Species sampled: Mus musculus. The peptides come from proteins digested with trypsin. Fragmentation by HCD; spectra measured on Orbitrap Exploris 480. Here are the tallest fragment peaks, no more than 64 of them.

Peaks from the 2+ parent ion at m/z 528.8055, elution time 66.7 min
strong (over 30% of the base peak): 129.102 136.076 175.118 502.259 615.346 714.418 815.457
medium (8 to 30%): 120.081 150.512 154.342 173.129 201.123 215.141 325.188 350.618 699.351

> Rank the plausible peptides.
AGLTVITPER, 0.99

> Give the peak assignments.
173.129 [int(TV-28)], 175.118 [y1], 201.123 [int(TV)], 215.141 [int(LT)], 325.188 [b4-18], 502.259 [y4], 615.346 [y5], 714.418 [y6], 815.457 [y7]

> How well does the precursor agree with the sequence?
That is an error of -1.0 ppm, since the calculated m/z is 528.8060.